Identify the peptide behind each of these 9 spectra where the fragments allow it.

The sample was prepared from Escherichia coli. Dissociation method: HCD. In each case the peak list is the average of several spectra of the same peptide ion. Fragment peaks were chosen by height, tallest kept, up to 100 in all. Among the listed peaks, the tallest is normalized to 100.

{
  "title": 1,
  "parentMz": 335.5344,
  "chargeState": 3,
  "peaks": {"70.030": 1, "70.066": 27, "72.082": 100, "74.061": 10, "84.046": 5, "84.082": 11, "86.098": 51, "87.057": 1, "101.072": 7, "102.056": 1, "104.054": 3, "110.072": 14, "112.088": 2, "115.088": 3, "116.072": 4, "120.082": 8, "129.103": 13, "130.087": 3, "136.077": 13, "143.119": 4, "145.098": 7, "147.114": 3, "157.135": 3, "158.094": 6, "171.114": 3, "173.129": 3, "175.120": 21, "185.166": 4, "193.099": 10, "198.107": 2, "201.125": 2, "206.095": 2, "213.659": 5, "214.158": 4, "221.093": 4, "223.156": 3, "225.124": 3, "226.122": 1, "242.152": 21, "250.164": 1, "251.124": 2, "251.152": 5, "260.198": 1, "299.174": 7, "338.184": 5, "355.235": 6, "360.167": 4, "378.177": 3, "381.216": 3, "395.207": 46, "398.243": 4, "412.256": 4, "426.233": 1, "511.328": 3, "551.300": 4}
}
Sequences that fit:
#1 LQLVGVGYR	near certain
Calculated monoisotopic mass: 1003.5815 Da; Species: Escherichia coli
Peak labels:
175.120  y_1
338.184  y_2
395.207  y_3
198.107  y_3^2
551.300  y_5
242.152  b_2
355.235  b_3
511.328  b_5
158.094  y_1-NH3
378.177  y_3-NH3
225.124  b_2-NH3
214.158  a_2
193.099  internal GY-CO
221.093  internal GY
398.243  internal QLVG
72.082  imm. V
84.046  imm. Q-NH3
86.098  imm. L/I
101.072  imm. Q
112.088  imm. R-NH3
136.077  imm. Y

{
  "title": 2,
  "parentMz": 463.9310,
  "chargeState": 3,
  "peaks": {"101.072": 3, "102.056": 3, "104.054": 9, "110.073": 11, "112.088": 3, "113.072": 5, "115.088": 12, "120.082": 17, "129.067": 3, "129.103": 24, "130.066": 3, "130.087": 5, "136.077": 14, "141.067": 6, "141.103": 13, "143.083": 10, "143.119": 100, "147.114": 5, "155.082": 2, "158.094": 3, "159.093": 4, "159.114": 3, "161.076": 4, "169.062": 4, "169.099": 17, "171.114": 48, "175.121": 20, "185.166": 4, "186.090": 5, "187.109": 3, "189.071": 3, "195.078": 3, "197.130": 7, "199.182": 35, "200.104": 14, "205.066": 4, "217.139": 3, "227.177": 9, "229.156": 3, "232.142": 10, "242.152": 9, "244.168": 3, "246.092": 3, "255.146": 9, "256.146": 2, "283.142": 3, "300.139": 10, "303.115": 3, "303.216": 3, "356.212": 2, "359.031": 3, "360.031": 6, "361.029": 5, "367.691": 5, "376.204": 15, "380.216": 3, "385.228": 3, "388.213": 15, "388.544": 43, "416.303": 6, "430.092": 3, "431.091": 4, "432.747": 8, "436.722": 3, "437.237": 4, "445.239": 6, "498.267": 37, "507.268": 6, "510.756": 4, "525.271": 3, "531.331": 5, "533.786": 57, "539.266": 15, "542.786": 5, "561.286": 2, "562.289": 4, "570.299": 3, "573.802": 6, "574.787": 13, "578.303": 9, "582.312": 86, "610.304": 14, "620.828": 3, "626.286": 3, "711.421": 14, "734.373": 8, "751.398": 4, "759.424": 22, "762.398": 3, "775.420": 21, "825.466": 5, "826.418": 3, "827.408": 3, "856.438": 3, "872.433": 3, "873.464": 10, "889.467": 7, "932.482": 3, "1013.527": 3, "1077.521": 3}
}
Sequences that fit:
#1 LLPAMLPHREGR	near certain
Calculated monoisotopic mass: 1388.7711 Da
Peak labels:
175.121  y_1
232.142  y_2
751.398  y_6
376.204  y_6^2
432.747  y_7^2
498.267  y_8^2
533.786  y_9^2
582.312  y_10^2
388.544  y_10^3
227.177  b_2
158.094  y_1-NH3
734.373  y_6-NH3
367.691  y_6-NH3^2
525.271  y_9-NH3^2
573.802  y_10-NH3^2
199.182  a_2
300.139  internal PAM
102.056  imm. E
104.054  imm. M
110.073  imm. H
112.088  imm. R-NH3

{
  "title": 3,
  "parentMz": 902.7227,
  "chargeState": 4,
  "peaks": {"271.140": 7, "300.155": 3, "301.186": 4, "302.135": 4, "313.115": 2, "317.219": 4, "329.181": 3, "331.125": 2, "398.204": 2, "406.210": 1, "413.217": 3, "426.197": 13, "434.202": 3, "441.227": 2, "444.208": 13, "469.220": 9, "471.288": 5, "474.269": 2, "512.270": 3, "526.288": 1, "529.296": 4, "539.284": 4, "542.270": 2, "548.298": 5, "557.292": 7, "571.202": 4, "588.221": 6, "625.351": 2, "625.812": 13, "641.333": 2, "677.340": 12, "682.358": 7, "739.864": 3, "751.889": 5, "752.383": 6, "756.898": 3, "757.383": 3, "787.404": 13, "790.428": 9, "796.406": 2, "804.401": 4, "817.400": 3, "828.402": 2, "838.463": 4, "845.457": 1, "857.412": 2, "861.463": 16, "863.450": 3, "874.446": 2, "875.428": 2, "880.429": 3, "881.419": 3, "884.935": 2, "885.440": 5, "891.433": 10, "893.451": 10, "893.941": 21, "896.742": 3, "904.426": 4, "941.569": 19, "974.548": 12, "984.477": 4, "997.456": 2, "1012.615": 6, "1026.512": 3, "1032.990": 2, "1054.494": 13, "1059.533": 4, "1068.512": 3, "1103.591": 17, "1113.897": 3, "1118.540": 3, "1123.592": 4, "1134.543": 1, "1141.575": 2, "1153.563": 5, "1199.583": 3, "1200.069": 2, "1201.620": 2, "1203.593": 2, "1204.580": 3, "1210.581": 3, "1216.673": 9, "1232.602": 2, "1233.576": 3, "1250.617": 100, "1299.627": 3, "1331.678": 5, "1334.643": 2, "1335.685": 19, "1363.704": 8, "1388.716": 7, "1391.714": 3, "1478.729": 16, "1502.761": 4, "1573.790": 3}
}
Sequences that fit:
#1 M(ox)DHSLLLEHLQALKRGSAIDLPVYSYVEHTR	very likely
Calculated monoisotopic mass: 3606.8617 Da; Species: Escherichia coli
Peak labels:
413.217  y_3
542.270  y_4
641.333  y_5
804.401  y_6
891.433  y_7
1054.494  y_8
1153.563  y_9
1250.617  y_10
625.812  y_10^2
1363.704  y_11
682.358  y_11^2
1478.729  y_12
739.864  y_12^2
796.406  y_13^2
875.428  y_15^2
1391.714  y_24^2
1232.602  y_10-H2O
1233.576  y_10-NH3
1573.790  y_13-H2O
469.220  b_8-H2O^2
300.155  internal AID
329.181  internal GSAI

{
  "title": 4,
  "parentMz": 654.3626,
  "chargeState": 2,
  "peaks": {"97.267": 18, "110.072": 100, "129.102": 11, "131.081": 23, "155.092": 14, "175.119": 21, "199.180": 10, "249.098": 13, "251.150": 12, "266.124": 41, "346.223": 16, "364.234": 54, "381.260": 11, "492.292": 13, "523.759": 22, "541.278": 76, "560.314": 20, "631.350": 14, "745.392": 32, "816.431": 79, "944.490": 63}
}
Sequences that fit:
#1 LLHQANAGASVAR	near certain
Calculated monoisotopic mass: 1306.7106 Da; Species: Escherichia coli
Peak labels:
175.119  y_1
560.314  y_6
631.350  y_7
745.392  y_8
816.431  y_9
944.490  y_10
541.278  y_11^2
364.234  b_3
492.292  b_4
346.223  b_3-H2O
199.180  a_2
251.150  internal LH
266.124  internal HQ
110.072  imm. H

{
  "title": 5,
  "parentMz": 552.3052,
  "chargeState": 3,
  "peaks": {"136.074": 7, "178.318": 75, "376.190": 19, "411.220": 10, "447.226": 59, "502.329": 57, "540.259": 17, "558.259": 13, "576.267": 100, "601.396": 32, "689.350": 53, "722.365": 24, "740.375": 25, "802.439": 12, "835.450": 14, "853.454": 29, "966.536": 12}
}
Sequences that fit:
#1 LPVDVESLLIEASNR	very likely
Calculated monoisotopic mass: 1653.8938 Da; Species: Escherichia coli
Peak labels:
376.190  y_3
447.226  y_4
576.267  y_5
689.350  y_6
802.439  y_7
740.375  b_7
853.454  b_8
966.536  b_9
558.259  y_5-H2O
722.365  b_7-H2O
835.450  b_8-H2O
411.220  internal PVDV
540.259  internal PVDVE

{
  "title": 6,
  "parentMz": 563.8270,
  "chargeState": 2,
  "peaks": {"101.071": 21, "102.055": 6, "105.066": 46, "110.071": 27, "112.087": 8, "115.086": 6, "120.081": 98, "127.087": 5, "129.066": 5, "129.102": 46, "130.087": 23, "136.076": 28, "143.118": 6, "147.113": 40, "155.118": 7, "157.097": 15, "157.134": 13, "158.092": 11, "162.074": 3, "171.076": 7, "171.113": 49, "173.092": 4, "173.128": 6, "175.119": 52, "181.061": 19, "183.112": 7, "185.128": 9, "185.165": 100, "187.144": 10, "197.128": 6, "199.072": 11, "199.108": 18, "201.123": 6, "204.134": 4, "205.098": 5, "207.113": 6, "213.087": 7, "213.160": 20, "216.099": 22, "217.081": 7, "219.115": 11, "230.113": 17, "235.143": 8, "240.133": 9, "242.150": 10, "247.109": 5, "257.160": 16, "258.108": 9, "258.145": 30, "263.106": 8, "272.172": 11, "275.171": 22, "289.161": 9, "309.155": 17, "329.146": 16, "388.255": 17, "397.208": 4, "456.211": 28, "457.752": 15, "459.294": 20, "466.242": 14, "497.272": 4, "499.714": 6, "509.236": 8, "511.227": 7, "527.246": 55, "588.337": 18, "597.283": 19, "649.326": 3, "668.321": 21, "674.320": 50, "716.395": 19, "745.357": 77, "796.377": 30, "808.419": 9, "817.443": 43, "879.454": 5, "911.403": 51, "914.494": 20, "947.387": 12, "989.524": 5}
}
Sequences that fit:
#1 LVPTQEAIQK	near certain
Calculated monoisotopic mass: 1125.6394 Da; Species: Escherichia coli
Peak labels:
147.113  y_1
275.171  y_2
388.255  y_3
459.294  y_4
588.337  y_5
716.395  y_6
817.443  y_7
914.494  y_8
457.752  y_8^2
213.160  b_2
129.102  y_1-H2O
130.087  y_1-NH3
257.160  y_2-H2O
258.145  y_2-NH3
185.165  a_2
329.146  internal QEA
456.211  internal PTQE
527.246  internal PTQEA
101.071  imm. Q
102.055  imm. E

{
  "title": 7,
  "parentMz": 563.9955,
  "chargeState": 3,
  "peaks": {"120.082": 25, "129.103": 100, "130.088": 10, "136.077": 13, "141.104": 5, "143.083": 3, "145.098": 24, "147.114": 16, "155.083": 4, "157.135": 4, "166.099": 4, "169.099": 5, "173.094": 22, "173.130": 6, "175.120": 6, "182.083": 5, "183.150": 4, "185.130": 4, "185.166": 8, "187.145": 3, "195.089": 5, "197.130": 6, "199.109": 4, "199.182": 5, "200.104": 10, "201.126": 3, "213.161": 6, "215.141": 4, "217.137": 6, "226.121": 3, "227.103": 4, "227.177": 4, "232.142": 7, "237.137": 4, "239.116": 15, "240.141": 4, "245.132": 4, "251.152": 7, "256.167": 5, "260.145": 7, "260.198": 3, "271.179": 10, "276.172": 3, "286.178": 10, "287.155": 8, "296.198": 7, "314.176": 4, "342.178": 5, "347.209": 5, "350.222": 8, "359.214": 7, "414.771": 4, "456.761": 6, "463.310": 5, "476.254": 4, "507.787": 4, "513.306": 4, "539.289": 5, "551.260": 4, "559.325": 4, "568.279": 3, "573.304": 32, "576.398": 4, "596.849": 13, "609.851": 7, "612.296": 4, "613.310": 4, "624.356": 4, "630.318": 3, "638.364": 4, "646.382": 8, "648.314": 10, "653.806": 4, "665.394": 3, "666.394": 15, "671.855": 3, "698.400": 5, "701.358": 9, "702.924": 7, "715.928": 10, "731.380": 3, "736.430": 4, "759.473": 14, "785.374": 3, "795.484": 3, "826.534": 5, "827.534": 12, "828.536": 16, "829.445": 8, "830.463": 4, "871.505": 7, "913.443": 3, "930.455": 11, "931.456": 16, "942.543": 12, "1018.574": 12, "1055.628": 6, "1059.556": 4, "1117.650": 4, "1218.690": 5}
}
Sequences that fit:
#1 MKVLTVFGTRPEAIK	near certain
Calculated monoisotopic mass: 1688.9647 Da; Species: Escherichia coli
Peak labels:
147.114  y_1
260.198  y_2
871.505  y_8
1018.574  y_9
1117.650  y_10
559.325  y_10^2
1218.690  y_11
609.851  y_11^2
666.394  y_12^2
715.928  y_13^2
260.145  b_2
359.214  b_3
129.103  y_1-H2O
130.088  y_1-NH3
120.082  imm. F

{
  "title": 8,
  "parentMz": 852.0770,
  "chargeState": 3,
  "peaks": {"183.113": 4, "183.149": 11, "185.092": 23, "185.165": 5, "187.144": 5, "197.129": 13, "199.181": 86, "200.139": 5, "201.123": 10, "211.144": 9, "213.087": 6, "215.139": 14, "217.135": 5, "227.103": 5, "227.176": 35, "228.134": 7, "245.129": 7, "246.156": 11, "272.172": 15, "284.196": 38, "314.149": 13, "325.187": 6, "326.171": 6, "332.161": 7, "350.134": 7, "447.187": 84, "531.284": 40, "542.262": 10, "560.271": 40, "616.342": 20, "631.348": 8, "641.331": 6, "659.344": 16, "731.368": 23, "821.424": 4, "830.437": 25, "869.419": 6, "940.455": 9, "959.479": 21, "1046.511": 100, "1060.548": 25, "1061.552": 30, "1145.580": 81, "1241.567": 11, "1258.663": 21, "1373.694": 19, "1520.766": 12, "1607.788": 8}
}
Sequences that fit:
#1 M(ox)KGEEKMPSFDIVSEVDLQEAR	toss-up
#2 MKGEEKM(ox)PSFDIVSEVDLQEAR	toss-up
The fragments leave the site open.
Peak labels (first sequence):
246.156  y_2
616.342  y_5
731.368  y_6
830.437  y_7
959.479  y_8
1046.511  y_9
1145.580  y_10
1258.663  y_11
1373.694  y_12
1520.766  y_13
1607.788  y_14
314.149  internal PSF-H2O
332.161  internal PSF
350.134  internal SFD
447.187  internal PSFD
560.271  internal PSFDI
659.344  internal PSFDIV

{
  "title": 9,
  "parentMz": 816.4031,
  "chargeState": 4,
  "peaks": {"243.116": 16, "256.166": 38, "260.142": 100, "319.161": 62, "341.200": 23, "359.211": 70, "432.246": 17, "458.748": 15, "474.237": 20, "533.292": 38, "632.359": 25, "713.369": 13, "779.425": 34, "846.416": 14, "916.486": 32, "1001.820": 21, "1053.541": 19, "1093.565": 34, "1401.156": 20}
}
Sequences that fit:
#1 MKVDEMVTVRDITLTSTC(cam)EHHFVTIDGK	very likely
Calculated monoisotopic mass: 3261.5832 Da; Species: Escherichia coli
Peak labels:
319.161  y_3
432.246  y_4
533.292  y_5
632.359  y_6
779.425  y_7
916.486  y_8
458.748  y_8^2
1053.541  y_9
1001.820  y_26^3
260.142  b_2
359.211  b_3
474.237  b_4
243.116  b_2-NH3
341.200  b_3-H2O